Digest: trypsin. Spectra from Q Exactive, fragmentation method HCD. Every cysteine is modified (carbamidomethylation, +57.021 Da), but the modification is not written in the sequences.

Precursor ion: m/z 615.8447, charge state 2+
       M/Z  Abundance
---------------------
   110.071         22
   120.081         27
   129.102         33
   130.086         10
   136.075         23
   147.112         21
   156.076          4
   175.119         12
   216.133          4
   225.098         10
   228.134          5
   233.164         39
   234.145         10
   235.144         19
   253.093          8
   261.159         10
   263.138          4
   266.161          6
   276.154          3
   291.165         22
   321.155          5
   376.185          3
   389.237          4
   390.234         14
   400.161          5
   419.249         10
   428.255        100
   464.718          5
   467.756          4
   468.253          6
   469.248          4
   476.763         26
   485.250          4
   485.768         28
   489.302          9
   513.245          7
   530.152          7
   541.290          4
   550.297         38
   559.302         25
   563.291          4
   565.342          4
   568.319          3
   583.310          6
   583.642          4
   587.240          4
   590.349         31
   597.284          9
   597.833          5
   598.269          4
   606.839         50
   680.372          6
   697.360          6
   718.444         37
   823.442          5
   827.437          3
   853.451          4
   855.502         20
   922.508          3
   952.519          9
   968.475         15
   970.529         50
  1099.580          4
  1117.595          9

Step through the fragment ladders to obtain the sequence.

Precursor (2+) at m/z 615.8447: neutral mass 1229.675 Da.

Starting from water plus a proton (19.018), the y series reads from the C-terminus:
y1 147.112: +128.094 = K
y2 234.145: +87.033 = S
y3 291.165: +57.020 = G
y4 390.234: +99.069 = V
y5 489.302: +99.068 = V
y6 590.349: +101.047 = T
y7 718.444: +128.095 = K
y8 855.502: +137.058 = H
y9 970.529: +115.027 = perhaps D
y10 1117.595: +147.066 = F
Spacing between the final y ion and MH+: 113.09 = L/I

b ladder, starting at 1.007 for a proton, read from the N-terminus:
b2 261.159: +260.152 = possibly F + L/I (order not shown)
b3 376.185: +115.026 = perhaps D
b4 513.245: +137.060 = H

These steps get as far as LF{115.026}HKTVVGSK, leaving the gaps open. Each L may be isoleucine.

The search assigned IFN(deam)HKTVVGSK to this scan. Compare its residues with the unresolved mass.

The gap of 115.026 is N(deam), calculated 115.027.
Total: 1229.677 Da calculated, 1229.675 Da from the precursor.

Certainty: very high
Peak labels: y1 147.112 | y2 234.145 | y3 291.165 | y4 390.234 | y5 489.302 | y6 590.349 | y7 718.444 | y8 855.502 | y8^2 428.255 | y9 970.529 | y9^2 485.768 | y10 1117.595 | y10^2 559.302 | b2 261.159 | b3 376.185 | b4 513.245 | y1-H2O 129.102 | y1-NH3 130.086 | y2-H2O 216.133 | y8-H2O^2 419.249 | y9-H2O 952.519 | y9-H2O^2 476.763 | y10-H2O 1099.580 | y10-H2O^2 550.297 | b7-H2O 823.442 | b8-H2O 922.508 | a2 233.164 | a4 485.250 | prec-H2O^2 606.839 | int N(deam)H-CO 225.098 | int N(deam)H 253.093 | int HK 266.161 | int FN(deam)H 400.161 | immonium H 110.071 | immonium F 120.081